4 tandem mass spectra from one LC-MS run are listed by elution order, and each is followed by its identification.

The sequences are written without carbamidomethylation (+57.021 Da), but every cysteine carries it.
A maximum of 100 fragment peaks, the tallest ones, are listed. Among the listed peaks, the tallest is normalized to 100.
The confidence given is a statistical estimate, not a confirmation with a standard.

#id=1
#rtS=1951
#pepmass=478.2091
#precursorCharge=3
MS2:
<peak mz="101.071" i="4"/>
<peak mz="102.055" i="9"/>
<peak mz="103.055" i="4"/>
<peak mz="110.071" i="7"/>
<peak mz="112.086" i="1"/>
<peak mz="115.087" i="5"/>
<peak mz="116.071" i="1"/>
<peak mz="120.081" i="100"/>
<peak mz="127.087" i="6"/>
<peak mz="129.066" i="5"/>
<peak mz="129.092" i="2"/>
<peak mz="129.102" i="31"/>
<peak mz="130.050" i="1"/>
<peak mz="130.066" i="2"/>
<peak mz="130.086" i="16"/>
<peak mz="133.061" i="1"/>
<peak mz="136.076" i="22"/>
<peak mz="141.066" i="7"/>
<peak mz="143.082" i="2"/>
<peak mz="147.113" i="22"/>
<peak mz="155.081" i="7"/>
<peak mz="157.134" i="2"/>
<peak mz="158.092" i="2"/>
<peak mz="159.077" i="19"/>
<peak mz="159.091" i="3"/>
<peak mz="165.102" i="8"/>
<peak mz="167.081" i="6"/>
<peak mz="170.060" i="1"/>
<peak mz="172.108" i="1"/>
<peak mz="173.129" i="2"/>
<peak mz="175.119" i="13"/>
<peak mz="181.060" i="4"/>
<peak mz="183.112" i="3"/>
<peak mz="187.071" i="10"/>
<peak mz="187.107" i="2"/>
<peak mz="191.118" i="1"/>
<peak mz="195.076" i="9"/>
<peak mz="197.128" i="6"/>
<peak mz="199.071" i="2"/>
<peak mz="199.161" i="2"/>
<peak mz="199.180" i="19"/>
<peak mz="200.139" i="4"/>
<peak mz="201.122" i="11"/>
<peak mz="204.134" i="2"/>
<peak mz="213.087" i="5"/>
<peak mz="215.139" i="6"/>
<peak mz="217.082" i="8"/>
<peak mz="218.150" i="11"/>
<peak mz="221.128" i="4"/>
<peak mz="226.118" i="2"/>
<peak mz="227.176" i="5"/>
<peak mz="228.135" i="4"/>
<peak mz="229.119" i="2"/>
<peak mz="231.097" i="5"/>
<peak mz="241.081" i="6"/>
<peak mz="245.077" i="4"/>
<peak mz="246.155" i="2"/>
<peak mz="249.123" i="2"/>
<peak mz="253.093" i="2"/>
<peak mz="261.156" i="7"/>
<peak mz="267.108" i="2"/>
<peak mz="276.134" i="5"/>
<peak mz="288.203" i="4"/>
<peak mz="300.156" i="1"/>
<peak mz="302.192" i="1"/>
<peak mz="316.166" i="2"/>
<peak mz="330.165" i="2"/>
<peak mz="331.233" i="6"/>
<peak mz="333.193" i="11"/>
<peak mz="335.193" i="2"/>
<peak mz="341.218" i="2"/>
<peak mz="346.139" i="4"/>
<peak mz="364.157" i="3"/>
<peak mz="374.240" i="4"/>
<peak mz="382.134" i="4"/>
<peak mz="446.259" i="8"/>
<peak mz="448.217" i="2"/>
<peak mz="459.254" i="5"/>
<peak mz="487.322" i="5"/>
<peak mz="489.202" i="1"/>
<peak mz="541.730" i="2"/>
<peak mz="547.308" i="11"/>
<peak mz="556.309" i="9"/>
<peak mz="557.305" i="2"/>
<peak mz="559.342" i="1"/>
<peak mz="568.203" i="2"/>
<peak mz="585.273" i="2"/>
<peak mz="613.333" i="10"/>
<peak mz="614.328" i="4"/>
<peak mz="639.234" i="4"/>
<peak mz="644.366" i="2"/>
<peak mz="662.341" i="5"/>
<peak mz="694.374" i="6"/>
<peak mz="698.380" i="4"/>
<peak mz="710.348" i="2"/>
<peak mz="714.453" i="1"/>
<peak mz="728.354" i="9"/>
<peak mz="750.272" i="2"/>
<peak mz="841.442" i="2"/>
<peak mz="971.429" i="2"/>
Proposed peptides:
- DAFQAADEHDWK (99%)
Error: -0.0 ppm; Protein match: Carboxypeptidase (PTTT1_LOCUS52759, A0A8J9SG90); Order taken from the database: D1-A2, F3-Q4, A5-E8
Annotation:
- 147.113: y(1) +K
- 333.193: y(2) +W
- 448.217: y(3) +D
- 585.273: y(4) +H
- 971.429: y(8)
- 187.071: b(2) +DA
- 129.102: y(1)-H2O
- 130.086: y(1)-NH3
- 316.166: y(2)-NH3
- 541.730: y(9)-NH3^2
- 159.077: a(2)
- 382.134: internal DEH
- 101.071: imm(Q)
- 102.055: imm(E)
- 110.071: imm(H)
- 120.081: imm(F)
- 159.091: imm(W)

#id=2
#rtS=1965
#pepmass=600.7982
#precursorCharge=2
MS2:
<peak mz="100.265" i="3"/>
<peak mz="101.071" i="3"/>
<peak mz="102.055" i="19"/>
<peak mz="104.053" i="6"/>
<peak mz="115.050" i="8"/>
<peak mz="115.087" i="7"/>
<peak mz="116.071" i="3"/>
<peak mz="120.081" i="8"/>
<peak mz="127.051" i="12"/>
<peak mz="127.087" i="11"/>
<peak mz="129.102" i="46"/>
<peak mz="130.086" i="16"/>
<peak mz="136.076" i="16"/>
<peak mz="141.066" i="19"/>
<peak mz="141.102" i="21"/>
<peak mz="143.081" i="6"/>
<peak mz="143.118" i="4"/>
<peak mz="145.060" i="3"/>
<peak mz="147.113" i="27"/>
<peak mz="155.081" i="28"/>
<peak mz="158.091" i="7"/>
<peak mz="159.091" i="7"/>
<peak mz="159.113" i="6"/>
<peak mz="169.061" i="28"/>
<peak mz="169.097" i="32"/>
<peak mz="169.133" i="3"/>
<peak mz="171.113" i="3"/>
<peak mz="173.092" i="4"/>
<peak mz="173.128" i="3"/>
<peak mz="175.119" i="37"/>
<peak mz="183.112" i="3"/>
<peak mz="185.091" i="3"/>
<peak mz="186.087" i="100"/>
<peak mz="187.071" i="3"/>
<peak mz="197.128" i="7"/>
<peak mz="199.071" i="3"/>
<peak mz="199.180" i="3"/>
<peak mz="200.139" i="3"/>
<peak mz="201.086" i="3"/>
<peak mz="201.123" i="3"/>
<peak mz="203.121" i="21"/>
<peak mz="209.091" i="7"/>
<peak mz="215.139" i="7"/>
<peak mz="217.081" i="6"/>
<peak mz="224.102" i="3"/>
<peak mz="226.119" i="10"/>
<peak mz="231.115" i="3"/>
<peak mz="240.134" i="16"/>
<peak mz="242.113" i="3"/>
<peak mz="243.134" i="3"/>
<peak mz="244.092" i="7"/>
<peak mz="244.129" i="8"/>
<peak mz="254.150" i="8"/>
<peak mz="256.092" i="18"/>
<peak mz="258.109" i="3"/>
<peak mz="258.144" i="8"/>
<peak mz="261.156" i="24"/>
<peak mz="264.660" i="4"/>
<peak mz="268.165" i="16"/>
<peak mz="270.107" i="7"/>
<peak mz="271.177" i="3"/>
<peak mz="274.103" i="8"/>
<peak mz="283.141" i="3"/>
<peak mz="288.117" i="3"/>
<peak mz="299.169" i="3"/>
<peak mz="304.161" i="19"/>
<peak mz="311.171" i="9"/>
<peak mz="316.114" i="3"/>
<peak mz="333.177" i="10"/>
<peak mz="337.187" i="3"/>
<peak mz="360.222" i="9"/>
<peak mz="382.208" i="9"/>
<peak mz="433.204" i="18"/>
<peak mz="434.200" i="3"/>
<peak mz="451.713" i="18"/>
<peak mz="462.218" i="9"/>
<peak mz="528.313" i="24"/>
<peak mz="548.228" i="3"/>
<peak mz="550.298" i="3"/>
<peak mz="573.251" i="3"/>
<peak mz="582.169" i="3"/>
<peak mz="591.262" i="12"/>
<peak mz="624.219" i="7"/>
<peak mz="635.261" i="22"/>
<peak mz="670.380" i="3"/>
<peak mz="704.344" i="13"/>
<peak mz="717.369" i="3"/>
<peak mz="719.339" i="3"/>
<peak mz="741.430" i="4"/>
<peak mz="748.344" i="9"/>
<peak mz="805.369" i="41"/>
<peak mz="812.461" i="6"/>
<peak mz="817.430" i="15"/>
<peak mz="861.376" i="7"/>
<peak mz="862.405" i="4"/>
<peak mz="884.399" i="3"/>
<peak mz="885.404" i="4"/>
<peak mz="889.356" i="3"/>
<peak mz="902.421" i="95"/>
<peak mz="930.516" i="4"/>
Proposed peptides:
- ANLPGLSDEER (99%)
Error: +3.0 ppm; Protein match: NADH:ubiquinone reductase (non-electrogenic) (PTTT1_LOCUS53510, A0A8J9TFD5); Order taken from the database: A1-N2
Annotation:
- 175.119: y(1) +R
- 304.161: y(2) +E
- 433.204: y(3) +E
- 548.228: y(4) +D
- 635.261: y(5) +S
- 748.344: y(6) +L
- 805.369: y(7) +G
- 902.421: y(8) +P
- 451.713: y(8)^2
- 186.087: b(2) +AN
- 299.169: b(3) +L
- 169.061: b(2)-NH3
- 158.091: a(2)
- 271.177: a(3)
- 240.134: internal GLS-H2O
- 258.144: internal GLS
- 268.165: internal LPG
- 382.208: internal NLPG
- 102.055: imm(E)

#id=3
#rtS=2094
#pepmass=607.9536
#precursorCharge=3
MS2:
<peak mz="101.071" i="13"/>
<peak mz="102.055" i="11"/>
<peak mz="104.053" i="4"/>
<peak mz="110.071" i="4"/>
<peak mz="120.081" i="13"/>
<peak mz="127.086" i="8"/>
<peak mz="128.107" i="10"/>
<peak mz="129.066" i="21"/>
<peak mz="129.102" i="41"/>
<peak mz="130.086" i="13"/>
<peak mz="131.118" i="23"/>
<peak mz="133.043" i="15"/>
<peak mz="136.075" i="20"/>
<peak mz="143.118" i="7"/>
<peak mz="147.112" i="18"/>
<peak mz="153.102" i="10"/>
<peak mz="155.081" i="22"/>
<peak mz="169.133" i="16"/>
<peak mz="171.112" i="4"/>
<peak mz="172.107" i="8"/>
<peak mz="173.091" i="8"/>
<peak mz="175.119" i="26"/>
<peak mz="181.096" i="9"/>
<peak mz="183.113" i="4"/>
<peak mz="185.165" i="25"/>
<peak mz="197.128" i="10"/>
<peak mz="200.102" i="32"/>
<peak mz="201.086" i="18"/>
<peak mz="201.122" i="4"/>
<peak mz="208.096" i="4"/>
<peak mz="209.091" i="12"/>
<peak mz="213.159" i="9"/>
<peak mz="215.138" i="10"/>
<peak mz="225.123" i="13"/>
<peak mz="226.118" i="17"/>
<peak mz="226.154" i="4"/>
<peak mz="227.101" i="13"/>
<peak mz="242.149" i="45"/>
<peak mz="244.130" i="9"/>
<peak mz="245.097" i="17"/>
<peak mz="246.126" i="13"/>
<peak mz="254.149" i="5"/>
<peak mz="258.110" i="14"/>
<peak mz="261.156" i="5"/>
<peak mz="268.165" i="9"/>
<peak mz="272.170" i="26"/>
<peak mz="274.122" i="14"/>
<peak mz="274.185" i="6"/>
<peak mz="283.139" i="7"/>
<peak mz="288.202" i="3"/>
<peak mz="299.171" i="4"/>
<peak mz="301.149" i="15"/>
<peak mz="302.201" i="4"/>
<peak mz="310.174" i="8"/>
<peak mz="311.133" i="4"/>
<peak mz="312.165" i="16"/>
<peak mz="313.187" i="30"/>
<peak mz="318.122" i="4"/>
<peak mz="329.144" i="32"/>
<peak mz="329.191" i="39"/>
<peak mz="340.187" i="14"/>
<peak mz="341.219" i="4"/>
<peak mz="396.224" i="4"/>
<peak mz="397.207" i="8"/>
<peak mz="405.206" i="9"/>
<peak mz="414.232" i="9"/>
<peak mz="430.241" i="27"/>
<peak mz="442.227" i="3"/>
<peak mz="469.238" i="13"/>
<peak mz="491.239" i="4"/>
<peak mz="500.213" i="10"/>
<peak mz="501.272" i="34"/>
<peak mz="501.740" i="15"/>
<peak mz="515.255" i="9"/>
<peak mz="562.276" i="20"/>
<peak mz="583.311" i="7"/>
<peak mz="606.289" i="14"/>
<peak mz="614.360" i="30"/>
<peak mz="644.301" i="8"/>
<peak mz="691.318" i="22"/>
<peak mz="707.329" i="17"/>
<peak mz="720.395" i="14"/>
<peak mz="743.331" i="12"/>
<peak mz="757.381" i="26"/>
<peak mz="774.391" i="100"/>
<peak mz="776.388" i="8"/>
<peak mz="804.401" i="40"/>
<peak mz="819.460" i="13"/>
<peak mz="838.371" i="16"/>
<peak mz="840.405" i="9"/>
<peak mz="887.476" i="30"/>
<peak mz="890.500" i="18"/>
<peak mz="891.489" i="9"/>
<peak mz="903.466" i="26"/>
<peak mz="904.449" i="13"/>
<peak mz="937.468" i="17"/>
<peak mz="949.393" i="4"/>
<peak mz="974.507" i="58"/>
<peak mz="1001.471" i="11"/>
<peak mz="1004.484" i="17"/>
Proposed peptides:
- DKPELCLQMTSNSGNK (90%)
Error: -0.4 ppm; Protein match: HSF-type DNA-binding domain-containing protein (PTTT1_LOCUS46820, A0A8J9TCS2); Order taken from the database: D1-K2, P3-L5, L7-Q8, S11-N12, S13-G14
Annotation:
- 147.112: y(1) +K
- 261.156: y(2) +N
- 405.206: y(4) +SG
- 606.289: y(6) +SN
- 707.329: y(7) +T
- 838.371: y(8) +M
- 244.130: b(2) +DK
- 583.311: b(5) +PEL
- 743.331: b(6) +C
- 129.102: y(1)-H2O
- 130.086: y(1)-NH3
- 301.149: y(3)-NH3
- 949.393: y(9)-NH3
- 226.118: b(2)-H2O
- 227.101: b(2)-NH3
- 313.187: a(3)
- 101.071: imm(Q)
- 102.055: imm(E)
- 104.053: imm(M)
- 133.043: imm(C(cam))

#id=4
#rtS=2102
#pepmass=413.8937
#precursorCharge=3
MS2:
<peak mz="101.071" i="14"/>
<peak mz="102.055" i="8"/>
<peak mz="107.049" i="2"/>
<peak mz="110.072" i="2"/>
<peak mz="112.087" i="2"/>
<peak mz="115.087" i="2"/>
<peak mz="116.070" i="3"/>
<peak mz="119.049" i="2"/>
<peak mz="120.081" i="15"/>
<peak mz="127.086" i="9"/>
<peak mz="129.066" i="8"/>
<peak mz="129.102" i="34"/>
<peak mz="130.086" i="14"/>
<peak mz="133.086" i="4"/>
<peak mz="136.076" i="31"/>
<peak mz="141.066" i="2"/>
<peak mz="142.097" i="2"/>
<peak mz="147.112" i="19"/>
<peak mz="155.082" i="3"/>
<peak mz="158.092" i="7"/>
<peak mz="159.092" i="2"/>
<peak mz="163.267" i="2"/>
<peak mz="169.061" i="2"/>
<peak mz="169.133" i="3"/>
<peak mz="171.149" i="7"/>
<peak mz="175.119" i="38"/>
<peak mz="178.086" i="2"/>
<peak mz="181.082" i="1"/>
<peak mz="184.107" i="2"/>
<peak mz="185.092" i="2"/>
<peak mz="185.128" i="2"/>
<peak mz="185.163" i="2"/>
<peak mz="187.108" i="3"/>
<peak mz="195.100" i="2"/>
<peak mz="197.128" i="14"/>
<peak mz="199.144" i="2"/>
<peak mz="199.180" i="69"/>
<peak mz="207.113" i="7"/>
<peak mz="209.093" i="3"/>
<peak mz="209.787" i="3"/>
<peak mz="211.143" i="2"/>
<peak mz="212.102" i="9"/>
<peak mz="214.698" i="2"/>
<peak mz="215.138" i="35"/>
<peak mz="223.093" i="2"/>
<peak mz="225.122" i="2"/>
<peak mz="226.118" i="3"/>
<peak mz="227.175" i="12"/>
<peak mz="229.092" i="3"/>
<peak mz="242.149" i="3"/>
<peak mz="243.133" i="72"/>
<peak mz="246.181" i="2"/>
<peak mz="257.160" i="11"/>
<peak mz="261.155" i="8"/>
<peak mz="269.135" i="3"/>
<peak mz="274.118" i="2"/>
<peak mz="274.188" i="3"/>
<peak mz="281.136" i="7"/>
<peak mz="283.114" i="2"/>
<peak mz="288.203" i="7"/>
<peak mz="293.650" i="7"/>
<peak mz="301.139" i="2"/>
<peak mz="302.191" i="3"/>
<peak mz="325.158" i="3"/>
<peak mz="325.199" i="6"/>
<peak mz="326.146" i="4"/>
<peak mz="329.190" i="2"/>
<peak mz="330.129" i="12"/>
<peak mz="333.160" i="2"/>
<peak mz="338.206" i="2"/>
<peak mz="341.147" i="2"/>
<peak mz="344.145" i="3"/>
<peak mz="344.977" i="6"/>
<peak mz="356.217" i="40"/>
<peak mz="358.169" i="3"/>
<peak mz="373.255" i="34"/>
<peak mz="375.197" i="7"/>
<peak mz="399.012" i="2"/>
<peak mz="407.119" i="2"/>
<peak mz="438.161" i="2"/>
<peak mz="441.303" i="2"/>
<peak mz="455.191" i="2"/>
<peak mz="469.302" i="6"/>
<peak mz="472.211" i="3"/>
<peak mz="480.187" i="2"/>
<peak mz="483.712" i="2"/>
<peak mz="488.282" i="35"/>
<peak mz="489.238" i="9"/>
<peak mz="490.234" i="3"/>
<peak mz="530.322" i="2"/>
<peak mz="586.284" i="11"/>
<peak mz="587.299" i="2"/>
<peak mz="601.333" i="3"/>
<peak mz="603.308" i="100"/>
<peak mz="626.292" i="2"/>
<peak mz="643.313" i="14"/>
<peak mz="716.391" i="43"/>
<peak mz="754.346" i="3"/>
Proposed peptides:
- IELLQGPNNNK (99%)
Error: -2.1 ppm; Order taken from the database: I1-E2
Annotation:
- 147.112: y(1) +K
- 261.155: y(2) +N
- 375.197: y(3) +N
- 489.238: y(4) +N
- 293.650: y(5)^2 +P
- 643.313: y(6) +G
- 243.133: b(2) +IE
- 356.217: b(3) +L
- 469.302: b(4) +L
- 129.102: y(1)-H2O
- 130.086: y(1)-NH3
- 358.169: y(3)-NH3
- 472.211: y(4)-NH3
- 626.292: y(6)-NH3
- 754.346: y(7)-NH3
- 225.122: b(2)-H2O
- 338.206: b(3)-H2O
- 215.138: a(2)
- 441.303: a(4)
- 326.146: internal PNN
- 101.071: imm(Q)
- 102.055: imm(E)

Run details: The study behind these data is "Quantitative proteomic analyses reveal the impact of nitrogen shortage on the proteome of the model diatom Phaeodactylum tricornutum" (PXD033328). Source organism: Phaeodactylum tricornutum. Conditions of this sample: strain: Pt1 CCMP2561; material: cells; time: 7 days. Protein cleavage by trypsin. The peptide ions were fragmented by HCD; the mass spectrometer was Q Exactive HF.